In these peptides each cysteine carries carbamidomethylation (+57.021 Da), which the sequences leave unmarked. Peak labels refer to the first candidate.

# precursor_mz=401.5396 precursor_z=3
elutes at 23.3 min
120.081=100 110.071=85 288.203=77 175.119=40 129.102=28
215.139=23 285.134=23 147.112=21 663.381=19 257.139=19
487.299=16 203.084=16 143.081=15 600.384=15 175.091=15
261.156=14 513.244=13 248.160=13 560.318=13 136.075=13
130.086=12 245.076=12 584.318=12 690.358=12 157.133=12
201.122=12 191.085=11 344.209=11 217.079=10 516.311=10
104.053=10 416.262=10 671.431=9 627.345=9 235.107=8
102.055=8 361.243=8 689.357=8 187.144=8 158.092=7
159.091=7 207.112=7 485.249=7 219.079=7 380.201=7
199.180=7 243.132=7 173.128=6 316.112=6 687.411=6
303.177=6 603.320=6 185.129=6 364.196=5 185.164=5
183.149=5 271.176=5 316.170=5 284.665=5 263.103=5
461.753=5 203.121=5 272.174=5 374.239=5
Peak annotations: 120.081: immonium F, 110.071: immonium H, 129.102: y1-H2O, 147.112: y1, 248.160: y2, 130.086: y1-NH3, 627.345: y5, 235.107: a2, 102.055: immonium E, 361.243: y3, 316.112: int DEA, 263.103: b2, 461.753: y8-H2O 2+
Possible peptides:
1. FDEAIEHLTK [0.98]
Molecular formula: C54H83N13O18
Bond coverage: 5 of 9
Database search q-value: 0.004
Stretches of unproven order: F1-D2, E3-I5, E6-H7

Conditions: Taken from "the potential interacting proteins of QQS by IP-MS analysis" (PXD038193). Species: Arabidopsis thaliana. The sample: material: anthers; time: flower stage 12-15; genotype: QQS overexpression (35S:QQS-Flag); extract: anti-FLAG immunoprecipitation. Protein digestion was performed with trypsin. Acquisition: HCD on LTQ.